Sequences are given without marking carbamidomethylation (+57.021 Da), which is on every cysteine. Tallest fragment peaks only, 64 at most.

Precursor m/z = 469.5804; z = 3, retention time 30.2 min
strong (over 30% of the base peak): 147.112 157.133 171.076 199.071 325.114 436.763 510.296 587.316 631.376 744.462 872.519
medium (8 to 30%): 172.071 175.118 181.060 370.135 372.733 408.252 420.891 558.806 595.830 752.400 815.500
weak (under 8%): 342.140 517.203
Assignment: ESGNFGAINKLEK (99%)
Modifications: none; Molecular formula: C61H99N17O21; Calculated mass: 1405.7201 Da; Backbone bonds with an ion: 7 of 12; Measured neutral mass: 1405.719 Da
Annotation:
ion	m/z
y1	147.112
y5	631.376
y6	744.462
y6++	372.733
y7	815.500
y7++	408.252
y8	872.519
y8++	436.763
y9++	510.296
y11++	595.830
y10-NH3++	558.806
y11-NH3++	587.316
b2-H2O	199.071
b4-H2O	370.135
b5-H2O	517.203
GN internal	172.071

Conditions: Recorded for this sample: organism: Homo sapiens; material: dental calculus (ancient). The peptides result from digestion with trypsin. Measurements were performed with Q Exactive HF as the instrument.